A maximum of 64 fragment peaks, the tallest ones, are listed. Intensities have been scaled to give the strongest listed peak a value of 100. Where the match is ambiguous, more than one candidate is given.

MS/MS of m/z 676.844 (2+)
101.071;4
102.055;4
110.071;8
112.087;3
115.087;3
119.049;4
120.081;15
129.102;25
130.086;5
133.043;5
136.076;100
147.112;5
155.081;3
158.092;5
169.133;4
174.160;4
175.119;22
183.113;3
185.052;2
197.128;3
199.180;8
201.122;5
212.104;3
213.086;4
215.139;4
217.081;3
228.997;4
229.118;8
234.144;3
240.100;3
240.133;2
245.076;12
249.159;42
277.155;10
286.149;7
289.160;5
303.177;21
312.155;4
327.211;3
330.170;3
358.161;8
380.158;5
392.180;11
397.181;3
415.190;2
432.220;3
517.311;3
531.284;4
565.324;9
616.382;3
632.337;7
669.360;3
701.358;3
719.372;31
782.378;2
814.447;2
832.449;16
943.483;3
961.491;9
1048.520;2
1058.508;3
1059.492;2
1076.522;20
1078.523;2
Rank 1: YLDEISTVEQR, 90%
Mods: none
Molecular formula: C58H93N15O22
Theoretical neutral mass: 1351.6620 Da
Share of listed intensity explained: 69%
Protein: Short stop, isoform H (shot, A1Z9J3)
Position in protein: 5419-5429
Species: Drosophila melanogaster
Neutral mass: 1351.673 Da
Order not fixed by the main ion series: Y1-L2
Fragment matches: 101.071 (immonium Q); 102.055 (immonium E); 112.087 (immonium R-NH3); 136.076 (immonium Y); 158.092 (y1-NH3); 175.119 (y1); 183.113 (internal IS-H2O); 201.122 (internal IS); 217.081 (internal DE-CO); 229.118 (internal LD); 245.076 (internal DE); 249.159 (a2); 277.155 (b2); 286.149 (y2-NH3); 303.177 (y2); 358.161 (internal LDE); 392.180 (b3); 415.190 (y3-NH3); 432.220 (y3); 531.284 (y4); 632.337 (y5); 701.358 (y6-H2O); 719.372 (y6); 814.447 (y7-H2O); 832.449 (y7); 943.483 (y8-H2O); 961.491 (y8); 1058.508 (y9-H2O); 1059.492 (y9-NH3); 1076.522 (y9)

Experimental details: The sample derives from Drosophila melanogaster. Pull-down of protein complexes from Drosophila adult head lysates with GFP-Trap agarose or GST antibody plus Protein A/G agarose; trypsin digestion; LC-MS/MS on Q Exactive; searched against UniProt Drosophila proteins. Conditions of this sample: extract: affinity pull-down. The protein sample was treated with trypsin for digestion. Acquired on Q Exactive with HCD.